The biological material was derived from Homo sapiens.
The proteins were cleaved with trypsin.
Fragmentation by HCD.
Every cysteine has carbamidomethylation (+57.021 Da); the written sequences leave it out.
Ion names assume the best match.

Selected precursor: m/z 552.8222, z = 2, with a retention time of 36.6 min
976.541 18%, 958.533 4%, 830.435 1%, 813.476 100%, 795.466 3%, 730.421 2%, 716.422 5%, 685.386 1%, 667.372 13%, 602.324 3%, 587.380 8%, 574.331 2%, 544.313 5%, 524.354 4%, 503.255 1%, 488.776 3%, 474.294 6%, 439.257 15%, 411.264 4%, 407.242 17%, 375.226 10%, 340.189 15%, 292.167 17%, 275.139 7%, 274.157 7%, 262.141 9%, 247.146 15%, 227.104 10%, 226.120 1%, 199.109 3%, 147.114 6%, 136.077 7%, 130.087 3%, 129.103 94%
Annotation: y1 147.11, y2 262.14, y3 375.23, y4 474.29, y5 587.38, y6 716.42, y7 813.48, y7++ 407.24, y8 976.54, y8++ 488.78, b2 292.17, b6 730.42, b8 958.53, y1-H2O 129.10, y1-NH3 130.09, y7-H2O 795.47, b2-H2O 274.16, b2-NH3 275.14, prec-NH3++ 544.31, internal PE-CO 199.11, internal PE 227.10, internal PEL 340.19, internal PELV 439.26, internal YPEL 503.26, internal PELVLD 667.37, Imm-Y 136.08
ID: KYPELVLDK 0.99
Mods: none; Molecular formula: C52H85N11O15; Calculated monoisotopic mass: 1103.6227 Da; Share of listed intensity explained: 92%; Cleavages seen: 8 of 8; Order taken from the database: none